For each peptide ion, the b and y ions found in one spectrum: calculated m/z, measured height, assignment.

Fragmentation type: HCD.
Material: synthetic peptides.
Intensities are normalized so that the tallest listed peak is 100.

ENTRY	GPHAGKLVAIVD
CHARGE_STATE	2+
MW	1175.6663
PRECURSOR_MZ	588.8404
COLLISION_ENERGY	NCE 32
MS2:
mz 134.045 | int 20 | ann y1,
mz 155.081 | int 8 | ann b2,
mz 233.113 | int 57 | ann y2,
mz 292.140 | int 29 | ann b3,
mz 331.193 | int 11 | ann b7^2,
mz 363.178 | int 19 | ann b4,
mz 380.727 | int 25 | ann b8^2,
mz 416.245 | int 100 | ann b9^2,
mz 443.274 | int 16 | ann y9^2,
mz 472.787 | int 81 | ann b10^2,
mz 511.803 | int 18 | ann y10^2,
mz 522.322 | int 22 | ann b11^2,
mz 548.294 | int 9 | ann b6,
mz 661.378 | int 26 | ann b7,
mz 760.446 | int 39 | ann b8,
mz 831.484 | int 80 | ann b9,
mz 885.540 | int 13 | ann y9,
mz 944.568 | int 61 | ann b10

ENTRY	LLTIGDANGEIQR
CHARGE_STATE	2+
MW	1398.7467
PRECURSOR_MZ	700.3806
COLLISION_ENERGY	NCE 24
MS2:
mz 175.119 | int 6 | ann y1,
mz 227.175 | int 37 | ann b2,
mz 303.178 | int 8 | ann y2,
mz 328.223 | int 42 | ann b3,
mz 394.206 | int 1 | ann y7^2,
mz 416.262 | int 8 | ann y3,
mz 441.307 | int 5 | ann b4,
mz 451.720 | int 1 | ann y8^2,
mz 480.231 | int 3 | ann y9^2,
mz 498.329 | int 3 | ann b5,
mz 536.773 | int 17 | ann y10^2,
mz 545.304 | int 3 | ann y4,
mz 587.297 | int 52 | ann y11^2,
mz 602.326 | int 14 | ann y5,
mz 613.356 | int 3 | ann b6,
mz 643.839 | int 8 | ann y12^2,
mz 684.393 | int 2 | ann b7,
mz 716.369 | int 18 | ann y6,
mz 787.406 | int 17 | ann y7,
mz 798.436 | int 2 | ann b8,
mz 855.457 | int 1 | ann b9,
mz 902.433 | int 18 | ann y8,
mz 959.454 | int 100 | ann y9,
mz 984.500 | int 1 | ann b10,
mz 1072.538 | int 25 | ann y10,
mz 1097.584 | int 1 | ann b11,
mz 1173.586 | int 31 | ann y11,
mz 1225.642 | int 1 | ann b12,
mz 1286.670 | int 1 | ann y12

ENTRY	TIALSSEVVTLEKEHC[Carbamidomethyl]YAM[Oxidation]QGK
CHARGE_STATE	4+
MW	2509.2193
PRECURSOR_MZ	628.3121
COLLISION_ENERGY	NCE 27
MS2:
mz 147.113 | int 8 | ann y1,
mz 215.139 | int 68 | ann b2,
mz 286.176 | int 22 | ann b3,
mz 332.193 | int 3 | ann y3,
mz 537.582 | int 4 | ann y13^3,
mz 675.652 | int 10 | ann y17^3,
mz 698.803 | int 6 | ann y11^2,
mz 704.663 | int 48 | ann y18^3,
mz 742.357 | int 27 | ann y19^3,
mz 755.345 | int 11 | ann y12^2,
mz 766.036 | int 100 | ann y20^3,
mz 805.869 | int 45 | ann y13^2,
mz 855.403 | int 31 | ann y14^2,
mz 904.937 | int 18 | ann y15^2,
mz 969.458 | int 10 | ann y16^2,
mz 1012.974 | int 14 | ann y17^2,
mz 1056.490 | int 52 | ann y18^2

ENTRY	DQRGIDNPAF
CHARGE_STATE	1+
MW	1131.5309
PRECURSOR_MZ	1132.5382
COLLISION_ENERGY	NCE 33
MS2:
mz 244.093 | int 4 | ann b2,
mz 334.176 | int 11 | ann y3,
mz 400.194 | int 14 | ann b3,
mz 448.219 | int 3 | ann y4,
mz 570.299 | int 42 | ann b5,
mz 685.326 | int 100 | ann b6,
mz 799.369 | int 13 | ann b7,
mz 889.453 | int 3 | ann y8,
mz 896.422 | int 2 | ann b8,
mz 967.459 | int 3 | ann b9,
mz 1017.511 | int 76 | ann y9

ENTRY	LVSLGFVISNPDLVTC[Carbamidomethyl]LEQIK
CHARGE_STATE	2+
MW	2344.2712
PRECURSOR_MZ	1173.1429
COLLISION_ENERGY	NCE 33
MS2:
mz 147.113 | int 5 | ann y1,
mz 213.160 | int 23 | ann b2,
mz 260.197 | int 5 | ann y2,
mz 300.192 | int 27 | ann b3,
mz 388.255 | int 9 | ann y3,
mz 413.276 | int 3 | ann b4,
mz 470.297 | int 9 | ann b5,
mz 517.298 | int 16 | ann y4,
mz 617.366 | int 32 | ann b6,
mz 630.382 | int 15 | ann y5,
mz 658.350 | int 3 | ann y11^2,
mz 716.434 | int 18 | ann b7,
mz 790.413 | int 25 | ann y6,
mz 829.518 | int 4 | ann b8,
mz 891.460 | int 52 | ann y7,
mz 990.529 | int 20 | ann y8,
mz 1103.613 | int 16 | ann y9,
mz 1218.640 | int 7 | ann y10,
mz 1315.693 | int 100 | ann y11,
mz 1429.736 | int 26 | ann y12,
mz 1516.768 | int 52 | ann y13,
mz 1629.852 | int 35 | ann y14,
mz 1728.920 | int 12 | ann y15

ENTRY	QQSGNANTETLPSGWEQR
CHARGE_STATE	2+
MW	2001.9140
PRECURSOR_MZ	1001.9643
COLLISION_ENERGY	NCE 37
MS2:
mz 175.119 | int 14 | ann y1,
mz 257.124 | int 7 | ann b2,
mz 303.178 | int 26 | ann y2,
mz 344.156 | int 2 | ann b3,
mz 401.178 | int 1 | ann b4,
mz 432.220 | int 7 | ann y3,
mz 515.221 | int 1 | ann b5,
mz 586.258 | int 2 | ann b6,
mz 618.299 | int 3 | ann y4,
mz 675.321 | int 10 | ann y5,
mz 700.301 | int 1 | ann b7,
mz 762.353 | int 8 | ann y6,
mz 859.406 | int 100 | ann y7,
mz 972.490 | int 15 | ann y8,
mz 1073.537 | int 20 | ann y9,
mz 1202.580 | int 12 | ann y10,
mz 1303.628 | int 13 | ann y11,
mz 1417.671 | int 11 | ann y12,
mz 1488.708 | int 5 | ann y13,
mz 1602.751 | int 2 | ann y14,
mz 1659.772 | int 2 | ann y15,
mz 1746.804 | int 6 | ann y16

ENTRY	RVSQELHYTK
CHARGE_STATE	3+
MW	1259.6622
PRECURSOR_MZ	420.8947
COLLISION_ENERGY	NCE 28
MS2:
mz 147.113 | int 38 | ann y1,
mz 248.160 | int 10 | ann y2,
mz 274.645 | int 36 | ann y4^2,
mz 300.659 | int 14 | ann b5^2,
mz 331.187 | int 34 | ann y5^2,
mz 343.209 | int 21 | ann b3,
mz 411.224 | int 50 | ann y3,
mz 425.730 | int 65 | ann b7^2,
mz 471.267 | int 47 | ann b4,
mz 507.262 | int 37 | ann b8^2,
mz 548.283 | int 62 | ann y4,
mz 557.786 | int 32 | ann b9^2,
mz 600.310 | int 100 | ann b5,
mz 661.367 | int 21 | ann y5,
mz 713.394 | int 62 | ann b6

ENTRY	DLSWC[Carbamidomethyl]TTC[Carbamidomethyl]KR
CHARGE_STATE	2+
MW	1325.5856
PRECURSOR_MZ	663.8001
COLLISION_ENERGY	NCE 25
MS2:
mz 175.119 | int 12 | ann y1,
mz 229.118 | int 20 | ann b2,
mz 303.214 | int 4 | ann y2,
mz 316.150 | int 16 | ann b3,
mz 413.189 | int 7 | ann y6^2,
mz 463.245 | int 5 | ann y3,
mz 502.230 | int 2 | ann b4,
mz 506.229 | int 38 | ann y7^2,
mz 549.745 | int 100 | ann y8^2,
mz 564.292 | int 9 | ann y4,
mz 606.287 | int 45 | ann y9^2,
mz 662.260 | int 2 | ann b5,
mz 665.340 | int 29 | ann y5,
mz 825.371 | int 56 | ann y6,
mz 1011.450 | int 23 | ann y7,
mz 1098.482 | int 21 | ann y8

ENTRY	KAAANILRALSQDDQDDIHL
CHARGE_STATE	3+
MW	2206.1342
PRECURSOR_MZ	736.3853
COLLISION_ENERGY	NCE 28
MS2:
mz 132.102 | int 29 | ann y1,
mz 200.139 | int 17 | ann b2,
mz 269.161 | int 85 | ann y2,
mz 382.245 | int 31 | ann y3,
mz 511.827 | int 10 | ann b10^2,
mz 676.886 | int 16 | ann b13^2,
mz 734.399 | int 26 | ann b14^2,
mz 740.357 | int 14 | ann y6,
mz 855.942 | int 16 | ann b16^2,
mz 876.450 | int 18 | ann y15^2,
mz 913.456 | int 100 | ann b17^2,
mz 933.471 | int 25 | ann y16^2,
mz 968.990 | int 19 | ann y17^2,
mz 969.998 | int 31 | ann b18^2,
mz 1004.508 | int 55 | ann y18^2,
mz 1038.527 | int 20 | ann b19^2,
mz 1040.027 | int 70 | ann y19^2

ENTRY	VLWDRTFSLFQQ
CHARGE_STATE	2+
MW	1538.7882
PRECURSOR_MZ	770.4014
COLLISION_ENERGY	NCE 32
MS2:
mz 147.076 | int 59 | ann y1,
mz 213.160 | int 15 | ann b2,
mz 275.135 | int 25 | ann y2,
mz 422.203 | int 14 | ann y3,
mz 670.367 | int 12 | ann b5,
mz 771.415 | int 7 | ann b6,
mz 918.483 | int 18 | ann b7,
mz 1005.515 | int 50 | ann b8,
mz 1026.537 | int 7 | ann y8,
mz 1118.599 | int 100 | ann b9,
mz 1141.564 | int 10 | ann y9,
mz 1265.668 | int 65 | ann b10,
mz 1327.643 | int 13 | ann y10,
mz 1393.726 | int 20 | ann b11